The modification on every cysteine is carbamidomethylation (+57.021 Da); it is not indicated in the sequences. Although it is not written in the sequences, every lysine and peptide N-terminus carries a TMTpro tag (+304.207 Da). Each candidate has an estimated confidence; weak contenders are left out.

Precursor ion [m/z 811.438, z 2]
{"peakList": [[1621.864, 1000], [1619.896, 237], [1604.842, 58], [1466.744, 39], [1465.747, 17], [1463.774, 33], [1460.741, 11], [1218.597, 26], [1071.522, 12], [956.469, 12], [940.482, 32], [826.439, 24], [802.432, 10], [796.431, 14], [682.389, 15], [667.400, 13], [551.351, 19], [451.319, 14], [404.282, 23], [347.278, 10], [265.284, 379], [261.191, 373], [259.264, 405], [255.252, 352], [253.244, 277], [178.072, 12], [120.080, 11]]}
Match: VFMNCQSK
Match confidence: 0.90
Intensity explained: 35%
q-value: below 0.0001
Order not shown by the fragments: Q6-S7
Peak annotations: 120.080 -> imm F, 404.282 -> b(1), 451.319 -> y(1), 551.351 -> b(2), 682.389 -> b(3), 796.431 -> b(4), 802.432 -> precursor-H2O++, 826.439 -> y(4), 940.482 -> y(5), 956.469 -> b(5), 1071.522 -> y(6), 1218.597 -> y(7), 1621.864 -> precursor

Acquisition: Derived from Cricetulus griseus. Proteins were proteolysed with trypsin. The instrument in this experiment was timsTOF Pro.